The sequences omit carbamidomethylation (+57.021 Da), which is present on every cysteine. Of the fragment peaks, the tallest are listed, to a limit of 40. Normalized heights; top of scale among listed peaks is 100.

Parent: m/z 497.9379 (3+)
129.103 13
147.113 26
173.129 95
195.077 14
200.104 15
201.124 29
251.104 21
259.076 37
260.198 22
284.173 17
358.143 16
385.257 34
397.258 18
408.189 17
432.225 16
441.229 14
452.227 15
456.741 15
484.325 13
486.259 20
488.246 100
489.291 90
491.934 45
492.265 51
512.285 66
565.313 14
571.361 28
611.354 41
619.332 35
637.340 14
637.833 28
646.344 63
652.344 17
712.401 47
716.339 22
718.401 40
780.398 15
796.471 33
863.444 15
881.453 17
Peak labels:
  129.10 y1-H2O
  147.11 y1
  173.13 a2
  201.12 b2
  284.17 y2
  397.26 y3
  432.23 b8-H2O²⁺
  441.23 b8²⁺
  452.23 b4
  491.93 prec-H2O³⁺
  492.27 prec-NH3³⁺
  512.29 y4
  565.31 b5
  611.35 y5
  637.34 y11-H2O²⁺
  637.83 y11-NH3²⁺
  646.34 y11²⁺
  652.34 b6
  712.40 y6
  780.40 b7
  863.44 b8-H2O
  881.45 b8
Proposed sequence: SINHISQTVDIHK [almost certain]
Monoisotopic mass: 1490.7841 Da; Mass error: +5.2 ppm; Matched intensity: 54%; Neutral mass: 1490.792 Da; Order not shown by the fragments: S1-I2, N3-H4

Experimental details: Source species: Homo sapiens. Fragmentation type: HCD.